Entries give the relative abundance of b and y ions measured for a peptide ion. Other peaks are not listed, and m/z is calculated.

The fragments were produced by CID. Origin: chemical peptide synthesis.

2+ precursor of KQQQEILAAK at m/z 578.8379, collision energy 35
218.150=26 = y2
257.161=16 = b2
258.181=11 = y5 2+
289.187=38 = y3
322.703=3 = y6 2+
378.206=7 = b6 2+
385.219=17 = b3
386.732=12 = y7 2+
402.271=41 = y4
434.748=16 = b7 2+
450.761=16 = y8 2+
470.267=13 = b8 2+
505.785=92 = b9 2+
513.278=21 = b4
514.790=63 = y9 2+
515.355=61 = y5
642.321=27 = b5
644.398=27 = y6
755.405=34 = b6
772.456=36 = y7
868.489=31 = b7
900.515=75 = y8
939.526=41 = b8
1010.563=72 = b9
1028.573=100 = y9

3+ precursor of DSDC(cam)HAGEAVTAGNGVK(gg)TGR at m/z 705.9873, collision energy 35
232.140=6 = y2
288.167=3 = y4 2+
318.093=1 = b3
333.188=33 = y3
337.701=4 = y5 2+
343.614=3 = b6 2+
366.212=9 = y6 2+
423.233=12 = y7 2+
436.646=1 = b8 2+
451.744=16 = y8 2+
472.164=18 = b9 2+
478.124=15 = b4
487.262=30 = y9 2+
521.698=10 = b10 2+
537.786=30 = y10 2+
572.222=35 = b11 2+
575.326=100 = y4
587.320=9 = y11 2+
607.741=17 = b12 2+
615.183=8 = b5
622.839=8 = y12 2+
636.251=14 = b13 2+
674.394=33 = y5
686.220=19 = b6
687.360=12 = y13 2+
693.273=4 = b14 2+
715.871=2 = y14 2+
721.784=29 = b15 2+
731.416=40 = y6
743.241=7 = b7
751.390=10 = y15 2+
771.318=13 = b16 2+
819.919=13 = y16 2+
845.459=27 = y7
872.284=17 = b8
892.387=20 = b17 2+
899.934=2 = y17 2+
902.480=65 = y8
943.321=46 = b9
957.448=7 = y18 2+
971.421=5 = b19 2+
973.517=21 = y9
1000.964=1 = y19 2+
1042.389=54 = b10
1074.565=22 = y10
1143.437=14 = b11
1214.474=14 = b12
1271.496=9 = b13
1385.539=2 = b14
1442.560=2 = b15
1541.629=2 = b16

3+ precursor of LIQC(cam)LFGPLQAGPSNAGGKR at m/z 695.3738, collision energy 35
227.175=5 = b2
355.234=6 = b3
422.225=2 = y9 2+
457.744=3 = y10 2+
515.265=4 = b4
521.773=2 = y11 2+
578.315=1 = y12 2+
626.841=18 = y13 2+
628.349=20 = b5
655.352=94 = y14 2+
689.369=1 = y7
728.886=100 = y15 2+
775.417=14 = b6
785.428=28 = y16 2+
786.422=8 = y8
832.439=3 = b7
843.443=3 = y9
865.444=68 = y17 2+
914.480=1 = y10
929.491=75 = b8
986.015=2 = y19 2+

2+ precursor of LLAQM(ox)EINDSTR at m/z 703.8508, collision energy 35
227.175=8 = b2
276.167=5 = y2
298.213=4 = b3
363.199=20 = y3
426.271=5 = b4
478.226=22 = y4
491.219=7 = y8 2+
555.248=23 = y9 2+
573.307=23 = b5
590.767=100 = y10 2+
592.269=62 = y5
647.309=16 = y11 2+
815.433=20 = b7
834.395=38 = y7
929.476=7 = b8
981.431=54 = y8
1044.503=13 = b9
1109.489=12 = y9
1131.535=3 = b10
1180.526=29 = y10
1232.583=2 = b11

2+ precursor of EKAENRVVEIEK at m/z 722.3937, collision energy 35
258.145=21 = b2
276.155=13 = y2
329.182=3 = b3
389.239=32 = y3
458.225=7 = b4
463.756=4 = b8 2+
493.785=3 = y8 2+
518.282=24 = y4
528.278=8 = b9 2+
558.306=5 = y9 2+
572.267=1 = b5
584.820=21 = b10 2+
593.825=21 = y10 2+
617.350=11 = y5
649.341=76 = b11 2+
657.872=100 = y11 2+
716.419=5 = y6
728.369=3 = b6
827.437=10 = b7
872.520=3 = y7
926.505=39 = b8
986.563=24 = y8
1055.548=56 = b9
1115.605=7 = y9
1168.632=52 = b10
1186.643=19 = y10
1297.675=34 = b11

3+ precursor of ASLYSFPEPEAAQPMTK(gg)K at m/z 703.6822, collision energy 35
272.160=3 = b3
359.699=8 = y5 2+
389.251=2 = y2
423.729=1 = y6 2+
435.224=6 = b4
459.247=2 = y7 2+
490.298=2 = y3
522.256=4 = b5
607.814=10 = y10 2+
621.339=1 = y4
669.324=12 = b6
672.335=4 = y11 2+
718.392=21 = y5
720.861=77 = y12 2+
794.395=24 = y13 2+
837.911=100 = y14 2+
846.450=2 = y6
895.420=2 = b8
917.487=2 = y7
919.443=40 = y15 2+
975.985=6 = y16 2+
981.967=2 = b17 2+
1019.501=1 = y17 2+
1192.552=1 = b11
1391.648=1 = b13

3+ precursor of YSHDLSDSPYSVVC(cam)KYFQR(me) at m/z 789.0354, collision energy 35
352.156=8 = b6 2+
388.162=5 = b3
453.185=5 = b8 2+
458.229=8 = y6 2+
464.262=8 = y3
501.712=3 = b9 2+
503.188=12 = b4
507.763=70 = y7 2+
557.297=3 = y8 2+
583.243=3 = b10 2+
600.813=5 = y9 2+
616.273=18 = b5
626.759=5 = b11 2+
627.325=18 = y4
676.294=5 = b12 2+
703.305=12 = b6
725.828=3 = b13 2+
730.871=18 = y11 2+
755.420=18 = y5
774.387=65 = y12 2+
818.332=10 = b7
831.901=25 = y13 2+
875.417=80 = y14 2+
905.364=5 = b8
915.451=28 = y6
931.959=53 = y15 2+
951.422=5 = b16 2+
989.472=100 = y16 2+
1002.416=3 = b9
1014.519=18 = y7
1024.957=3 = b17 2+
1058.002=10 = y17 2+
1088.986=3 = b18 2+
1101.518=5 = y18 2+
1113.587=5 = y8
1165.480=5 = b10
1200.619=8 = y9
1351.580=3 = b12
1450.649=5 = b13

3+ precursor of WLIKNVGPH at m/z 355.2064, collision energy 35
156.077=7 = y1
205.113=3 = y4 2+
253.130=9 = y2
262.135=12 = y5 2+
271.178=1 = b4 2+
300.171=22 = b2
310.151=49 = y3
326.182=9 = y6 2+
377.734=3 = b6 2+
382.724=100 = y7 2+
409.219=9 = y4
413.255=3 = b3
439.266=67 = y8 2+
523.262=7 = y5
541.350=3 = b4
651.357=3 = y6
655.393=1 = b5

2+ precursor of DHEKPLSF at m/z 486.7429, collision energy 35
166.086=22 = y1
253.118=91 = y2
304.145=4 = b5 2+
360.700=6 = y6 2+
366.202=1 = y3
382.136=25 = b3
404.203=37 = b7 2+
429.229=88 = y7 2+
463.255=29 = y4
510.231=7 = b4
591.350=24 = y5
607.283=3 = b5
720.393=100 = y6
807.400=18 = b7

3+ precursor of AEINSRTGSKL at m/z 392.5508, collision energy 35
201.087=14 = b2
314.171=4 = b3
336.177=2 = b6 2+
374.719=5 = y7 2+
386.701=12 = b7 2+
431.741=12 = y8 2+
488.283=100 = y9 2+
505.298=2 = y5
552.804=6 = y10 2+